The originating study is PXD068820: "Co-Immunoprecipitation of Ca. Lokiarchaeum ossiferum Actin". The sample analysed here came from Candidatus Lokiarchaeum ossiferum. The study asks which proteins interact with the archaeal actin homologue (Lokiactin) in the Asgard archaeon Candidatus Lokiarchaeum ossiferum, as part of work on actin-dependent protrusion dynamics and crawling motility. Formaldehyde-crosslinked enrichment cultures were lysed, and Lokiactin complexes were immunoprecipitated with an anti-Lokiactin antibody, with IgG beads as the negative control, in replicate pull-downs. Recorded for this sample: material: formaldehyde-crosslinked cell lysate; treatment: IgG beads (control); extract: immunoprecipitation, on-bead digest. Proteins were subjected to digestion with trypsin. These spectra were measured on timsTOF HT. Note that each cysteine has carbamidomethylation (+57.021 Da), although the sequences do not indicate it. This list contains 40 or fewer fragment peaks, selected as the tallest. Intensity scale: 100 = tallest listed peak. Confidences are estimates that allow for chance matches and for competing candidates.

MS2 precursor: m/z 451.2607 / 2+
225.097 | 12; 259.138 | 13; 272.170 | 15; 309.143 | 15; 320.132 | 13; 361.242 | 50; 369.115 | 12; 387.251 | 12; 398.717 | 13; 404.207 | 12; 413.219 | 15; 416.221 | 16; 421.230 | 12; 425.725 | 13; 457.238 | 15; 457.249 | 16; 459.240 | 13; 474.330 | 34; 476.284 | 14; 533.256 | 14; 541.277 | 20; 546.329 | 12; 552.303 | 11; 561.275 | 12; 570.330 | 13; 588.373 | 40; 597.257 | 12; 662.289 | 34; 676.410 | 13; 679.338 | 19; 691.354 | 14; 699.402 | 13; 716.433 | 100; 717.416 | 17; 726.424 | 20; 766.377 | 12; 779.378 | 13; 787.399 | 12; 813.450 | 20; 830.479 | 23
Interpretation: ANQNITLK
Reliability: almost certain, 99%
PTMs: none
Chemical formula: C38H68N12O13
Calculated mass: 900.5029 Da
Matched intensity: 41%
Cleavages seen: 5 of 7
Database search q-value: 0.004
Taxon: Candidatus Lokiarchaeum
Residues the ladder does not order: T6-K8
Peak annotations: 361.24 [y_3], 457.24 [internal QNIT], 474.33 [y_4], 541.28 [b_5], 588.37 [y_5], 699.40 [y_6-NH3], 716.43 [y_6], 813.45 [y_7-NH3], 830.48 [y_7]